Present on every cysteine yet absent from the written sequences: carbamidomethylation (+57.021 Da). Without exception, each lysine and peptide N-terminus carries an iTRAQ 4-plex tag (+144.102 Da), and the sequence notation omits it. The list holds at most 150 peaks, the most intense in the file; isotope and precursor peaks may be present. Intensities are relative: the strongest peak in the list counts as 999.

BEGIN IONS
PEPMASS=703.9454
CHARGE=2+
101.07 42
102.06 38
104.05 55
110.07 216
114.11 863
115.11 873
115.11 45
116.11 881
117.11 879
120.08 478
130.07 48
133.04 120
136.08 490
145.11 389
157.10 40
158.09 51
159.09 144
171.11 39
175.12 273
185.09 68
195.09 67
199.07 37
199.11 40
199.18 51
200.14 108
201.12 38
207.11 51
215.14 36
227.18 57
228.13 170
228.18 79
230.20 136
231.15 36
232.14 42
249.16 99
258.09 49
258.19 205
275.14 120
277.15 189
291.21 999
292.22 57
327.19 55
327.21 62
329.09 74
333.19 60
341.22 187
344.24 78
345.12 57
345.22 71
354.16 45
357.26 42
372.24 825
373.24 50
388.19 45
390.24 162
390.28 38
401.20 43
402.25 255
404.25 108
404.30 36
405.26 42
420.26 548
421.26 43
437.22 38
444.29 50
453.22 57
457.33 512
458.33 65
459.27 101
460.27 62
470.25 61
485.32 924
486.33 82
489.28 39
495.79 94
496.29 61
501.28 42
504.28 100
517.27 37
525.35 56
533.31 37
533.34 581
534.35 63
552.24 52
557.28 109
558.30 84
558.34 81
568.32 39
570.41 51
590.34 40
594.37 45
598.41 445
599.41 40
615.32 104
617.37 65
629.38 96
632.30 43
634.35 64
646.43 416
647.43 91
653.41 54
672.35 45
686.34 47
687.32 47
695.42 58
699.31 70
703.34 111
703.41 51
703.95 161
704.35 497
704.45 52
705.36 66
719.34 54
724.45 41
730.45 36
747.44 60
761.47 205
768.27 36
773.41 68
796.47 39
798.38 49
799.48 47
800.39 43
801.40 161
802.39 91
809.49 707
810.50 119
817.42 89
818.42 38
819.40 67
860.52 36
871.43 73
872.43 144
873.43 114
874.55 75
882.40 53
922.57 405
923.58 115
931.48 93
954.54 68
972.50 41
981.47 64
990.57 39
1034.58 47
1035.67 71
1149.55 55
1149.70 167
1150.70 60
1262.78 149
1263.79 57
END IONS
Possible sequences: {"LNIIYLLEK": "high, 99%"}
Precursor mass error: -1.8 ppm
Explained intensity: 65%
Bond coverage: 8 of 8
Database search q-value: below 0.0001
Residues the ladder does not order: none
Fragment assignments: y1 at 291.21 | b3 at 485.32 | reporter at 116.11 | reporter at 117.11 | reporter at 115.11 | reporter at 114.11 | b2 at 372.24 | y5 at 809.49 | y3 at 533.34 | y2 at 420.26 | a3 at 457.33 | immonium Y at 136.08 | b4 at 598.41 | y4 at 646.43 | y6 at 922.57 | tag ion at 145.11 | y2-H2O at 402.25 | b5 at 761.47 | b1 at 258.19 | internal-IY at 277.15 | internal-NII at 341.22 | internal-NI at 228.13 | y8 at 1149.70 | internal-IIY at 390.24 | precursor^2+ at 703.95 | a1 at 230.20 | y5 isotope at 810.50 | y6 isotope at 923.58 | internal-NI-CO at 200.14 | internal-NIIY at 504.28 | internal-IY-CO at 249.16 | y4 isotope at 647.43 | b3 isotope at 486.33 | a2 at 344.24 | b6 at 874.55 | y7 at 1035.67 | a3 isotope at 458.33 | y3 isotope at 534.35 | y8 isotope at 1150.70 | y1 isotope at 292.22 | internal-II at 227.18 | precursor^2+ isotope at 704.45 | internal-II-CO at 199.18 | a4 at 570.41 | b2 isotope at 373.24 | reporter at 115.11 | y2 isotope at 421.26 | b4 isotope at 599.41 | immonium E at 102.06

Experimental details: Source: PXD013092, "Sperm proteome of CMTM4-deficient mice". This sample is of Mus musculus origin. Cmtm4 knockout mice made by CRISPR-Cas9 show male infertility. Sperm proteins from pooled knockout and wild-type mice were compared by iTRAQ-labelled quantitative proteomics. Recorded for this sample: material: sperm; itraq mix: Cmtm4 knockout and wild type. Digestion protease: trypsin. Mass spectrometer: Q Exactive.